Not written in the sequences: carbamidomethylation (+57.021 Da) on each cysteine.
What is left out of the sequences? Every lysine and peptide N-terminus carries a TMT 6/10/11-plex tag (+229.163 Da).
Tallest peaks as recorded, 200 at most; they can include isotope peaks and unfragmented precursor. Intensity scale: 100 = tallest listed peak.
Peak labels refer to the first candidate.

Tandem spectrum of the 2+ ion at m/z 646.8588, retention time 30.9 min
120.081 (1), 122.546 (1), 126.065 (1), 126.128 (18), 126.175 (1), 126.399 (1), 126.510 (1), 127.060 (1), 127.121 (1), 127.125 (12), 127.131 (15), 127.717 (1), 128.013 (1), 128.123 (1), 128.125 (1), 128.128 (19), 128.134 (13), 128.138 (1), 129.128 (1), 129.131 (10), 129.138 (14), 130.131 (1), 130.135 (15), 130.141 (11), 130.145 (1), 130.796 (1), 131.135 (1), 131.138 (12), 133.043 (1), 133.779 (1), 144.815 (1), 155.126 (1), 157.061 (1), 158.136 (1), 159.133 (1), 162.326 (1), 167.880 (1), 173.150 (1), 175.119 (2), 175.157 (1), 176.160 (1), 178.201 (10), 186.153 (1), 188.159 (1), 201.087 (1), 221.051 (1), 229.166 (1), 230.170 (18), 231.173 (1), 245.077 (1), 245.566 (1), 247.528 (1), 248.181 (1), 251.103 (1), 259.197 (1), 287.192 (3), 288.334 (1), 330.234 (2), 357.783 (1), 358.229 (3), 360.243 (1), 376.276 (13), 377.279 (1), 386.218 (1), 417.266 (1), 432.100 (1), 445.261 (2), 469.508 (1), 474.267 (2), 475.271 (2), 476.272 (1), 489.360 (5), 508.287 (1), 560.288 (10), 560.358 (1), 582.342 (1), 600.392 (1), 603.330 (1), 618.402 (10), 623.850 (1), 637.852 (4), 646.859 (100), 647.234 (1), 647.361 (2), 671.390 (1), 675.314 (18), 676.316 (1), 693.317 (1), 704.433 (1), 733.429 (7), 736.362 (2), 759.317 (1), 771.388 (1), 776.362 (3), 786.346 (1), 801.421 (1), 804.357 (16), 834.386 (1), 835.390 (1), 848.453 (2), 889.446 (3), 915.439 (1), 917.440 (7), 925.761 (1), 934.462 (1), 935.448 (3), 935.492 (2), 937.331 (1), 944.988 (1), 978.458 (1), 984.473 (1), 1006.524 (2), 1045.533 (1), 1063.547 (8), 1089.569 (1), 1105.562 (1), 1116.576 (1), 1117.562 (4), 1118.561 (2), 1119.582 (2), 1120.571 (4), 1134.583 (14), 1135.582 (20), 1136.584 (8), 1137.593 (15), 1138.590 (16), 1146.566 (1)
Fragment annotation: reporter ion at 126.128 | reporter ion at 127.121 | reporter ion at 127.125 | reporter ion at 127.131 | reporter ion at 128.123 | reporter ion at 128.125 | reporter ion at 128.128 | reporter ion at 128.134 | reporter ion at 128.138 | reporter ion at 129.128 | reporter ion at 129.131 | reporter ion at 129.138 | reporter ion at 130.131 | reporter ion at 130.135 | reporter ion at 130.141 | reporter ion at 130.145 | reporter ion at 131.135 | reporter ion at 131.138 | intact tag at 230.170 | intact tag M+1 at 231.173 | int DE at 245.077 | a1 at 259.197 | b1 at 287.192 | a2 at 330.234 | b2 at 358.229 | y1 at 376.276 | y1 M+1 at 377.279 | a3 at 417.266 | b3 at 445.261 | y2 at 489.360 | b4 at 560.288 | y3-H2O at 600.392 | y3 at 618.402 | p-H2O++ at 637.852 | p++ at 646.859 | p++ M+1 at 647.361 | b5 at 675.314 | b5 M+1 at 676.316 | y4 at 733.429 | a6 at 776.362 | b6-H2O at 786.346 | b6 at 804.357 | y5 at 848.453 | a7 at 889.446 | b7 at 917.440 | y6 at 935.492 | y7 at 1006.524
Ranking:
- GASDDEIK (prob. 0.99)
Modified residues: only the fixed ones
Monoisotopic mass: 1291.7025 Da
Error: +0.4 ppm
Backbone bonds with an ion: 7 of 7
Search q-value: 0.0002

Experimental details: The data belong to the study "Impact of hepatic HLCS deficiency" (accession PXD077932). The sample was obtained from Mus musculus. Experimental condition: run type: fraction series; material: liver; genotype: Hlcs floxed; time: 24 h fasted; tmt mix: eGFP-injected control and iCre-injected Hlcs liver knockout; fraction: 10. Digestion enzyme: trypsin. How were the spectra acquired? On Orbitrap Fusion Lumos, using HCD.